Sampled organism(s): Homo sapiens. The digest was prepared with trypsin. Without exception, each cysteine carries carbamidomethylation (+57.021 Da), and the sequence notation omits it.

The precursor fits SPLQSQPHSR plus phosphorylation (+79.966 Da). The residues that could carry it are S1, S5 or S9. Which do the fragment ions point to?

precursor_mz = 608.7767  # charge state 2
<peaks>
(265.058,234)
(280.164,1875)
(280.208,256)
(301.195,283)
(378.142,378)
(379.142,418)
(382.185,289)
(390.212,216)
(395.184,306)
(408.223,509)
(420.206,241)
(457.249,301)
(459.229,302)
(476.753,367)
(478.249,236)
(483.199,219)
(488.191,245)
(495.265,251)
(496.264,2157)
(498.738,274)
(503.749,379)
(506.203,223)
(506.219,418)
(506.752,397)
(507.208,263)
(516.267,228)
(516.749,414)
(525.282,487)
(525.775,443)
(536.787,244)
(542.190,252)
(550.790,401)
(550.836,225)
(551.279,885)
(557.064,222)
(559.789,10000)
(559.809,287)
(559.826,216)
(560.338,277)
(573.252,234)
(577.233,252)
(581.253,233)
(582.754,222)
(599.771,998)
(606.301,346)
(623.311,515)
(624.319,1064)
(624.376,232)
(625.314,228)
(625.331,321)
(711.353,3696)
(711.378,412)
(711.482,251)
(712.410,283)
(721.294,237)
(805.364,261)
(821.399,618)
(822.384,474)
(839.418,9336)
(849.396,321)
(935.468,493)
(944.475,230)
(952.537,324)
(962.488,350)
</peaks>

The modification resides on S1; written in full, S(+79.97)PLQSQPHSR. What is seen for y9(2+) at 525.282, y6 at 711.353 and y7 at 839.418 fits S1 and does not fit S5. It is S1, and not S9, that fits y4 at 496.264, y6 at 711.353 and y7 at 839.418.

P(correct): 99%
Identified fragments: precursor-H3PO4(2+) (559.789) | y7 (839.418) | y6 (711.353) | y4 (496.264) | b3-H3PO4 (280.164) | y5 (624.319) | precursor-H2O(2+) (599.771) | y7-H2O (821.399) | b6-H3PO4 (623.311) | b4-H3PO4 (408.223) | y8-NH3 (935.468) | y9(2+) (525.282) | y7-NH3 (822.384) | b3 (378.142) | y8(2+) (476.753) | y5-H2O (606.301) | y3-NH3 (382.185) | b5-H3PO4 (495.265) | b4-H2O (488.191) | y7(2+) (420.206) | b6 (721.294) | y4-H2O (478.249) | b2 (265.058) | b9-H3PO4 (944.475) | y9-H2O(2+) (516.267) | b4 (506.203)